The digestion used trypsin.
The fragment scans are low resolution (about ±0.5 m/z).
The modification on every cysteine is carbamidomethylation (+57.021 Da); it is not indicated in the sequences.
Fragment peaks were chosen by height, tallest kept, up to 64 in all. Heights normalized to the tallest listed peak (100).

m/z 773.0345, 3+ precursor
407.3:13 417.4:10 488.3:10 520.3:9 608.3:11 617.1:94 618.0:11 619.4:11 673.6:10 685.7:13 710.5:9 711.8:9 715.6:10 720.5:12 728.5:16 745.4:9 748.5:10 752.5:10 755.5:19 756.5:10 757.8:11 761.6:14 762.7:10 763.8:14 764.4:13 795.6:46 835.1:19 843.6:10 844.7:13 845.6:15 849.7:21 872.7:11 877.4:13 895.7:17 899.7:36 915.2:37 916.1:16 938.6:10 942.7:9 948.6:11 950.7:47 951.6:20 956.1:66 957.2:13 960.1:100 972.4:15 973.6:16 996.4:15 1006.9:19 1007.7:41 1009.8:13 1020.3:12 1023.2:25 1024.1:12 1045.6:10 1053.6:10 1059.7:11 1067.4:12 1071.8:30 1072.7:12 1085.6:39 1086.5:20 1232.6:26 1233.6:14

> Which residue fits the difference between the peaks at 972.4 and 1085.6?
gap=113.2; residue=leucine or isoleucine (L/I); residue mass=113.1

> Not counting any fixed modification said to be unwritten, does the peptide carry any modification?
No modifications to list.

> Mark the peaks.
mz,ion
407.3,y(3)+ +EMK
520.3,y(4)+ +I
1232.6,y(10)+
617.1,y(10)++
673.6,y(11)++ +L
795.6,y(13)++ +ED
895.7,y(15)++ +TV
960.1,y(16)++ +E
1009.8,y(17)++ +V
728.5,b(7)+
972.4,b(9)+ +ED
1085.6,b(10)+ +L
899.7,b(16)++
956.1,b(17)++ +I
710.5,b(7)-H2O+
1086.5,b(10)+ isotope
1233.6,y(10)+ isotope

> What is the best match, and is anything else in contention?
AEVVETVEDLPEDEEIIEMK
Chance of being right: 99%

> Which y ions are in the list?
y3, y4, y10, y11, y13, y15, y16 and y17.